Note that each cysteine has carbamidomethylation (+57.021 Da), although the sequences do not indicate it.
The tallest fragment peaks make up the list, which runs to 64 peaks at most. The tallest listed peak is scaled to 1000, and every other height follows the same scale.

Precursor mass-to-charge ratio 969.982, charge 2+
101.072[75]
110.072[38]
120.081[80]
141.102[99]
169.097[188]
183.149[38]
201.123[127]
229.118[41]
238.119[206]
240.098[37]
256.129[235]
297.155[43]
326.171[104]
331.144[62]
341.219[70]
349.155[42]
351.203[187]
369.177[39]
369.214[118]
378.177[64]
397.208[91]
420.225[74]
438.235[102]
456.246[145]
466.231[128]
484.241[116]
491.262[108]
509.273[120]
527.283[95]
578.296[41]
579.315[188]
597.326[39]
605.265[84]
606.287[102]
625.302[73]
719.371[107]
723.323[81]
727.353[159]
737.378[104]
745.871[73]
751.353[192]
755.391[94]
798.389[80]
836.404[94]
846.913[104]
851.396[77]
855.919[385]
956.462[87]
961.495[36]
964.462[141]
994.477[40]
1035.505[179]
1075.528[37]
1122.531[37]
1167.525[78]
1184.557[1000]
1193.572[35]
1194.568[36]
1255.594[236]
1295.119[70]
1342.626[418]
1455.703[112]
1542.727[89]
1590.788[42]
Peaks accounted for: y3 = 349.155; y6 = 727.353; y7 = 798.389; y9 = 956.462; y11 = 1184.557; y12 = 1255.594; y13 = 1342.626; y14 = 1455.703; y15 = 1542.727; y17^2 = 855.919; b2 = 229.118; b3 = 326.171; b4 = 397.208; b5 = 484.241; b6 = 597.326; b8 = 755.391; b16 = 1590.788; y3-18 = 331.144; y11-17 = 1167.525; y17-18^2 = 846.913; b5-18 = 466.231; b6-18 = 579.315; b8-18 = 737.378; b13-18 = 1194.568; a2 = 201.123; a4 = 369.214; a5 = 456.246; int PA-28 = 141.102; int PA = 169.097; int PAS-18 = 238.119; int PAS = 256.129; int PASLSA = 527.283; immonium Q = 101.072; immonium H = 110.072
Peptide call: DLPASLSAPMSAAHQLQAM (prob. 0.99)
Modifications: none | Formula: C82H135N23O27S2 | Calculated mass: 1937.9339 Da | From protein: Atrophin-1 (ATN1, P54259) | Position in protein: 1125-1143 | Measured neutral mass: 1937.949 Da

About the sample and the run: The biological source of the sample is Homo sapiens. Sample conditions: strain: U2OS; material: cells; method: Q Exactive HF; fraction: F5. For these spectra the fragmentation method was HCD.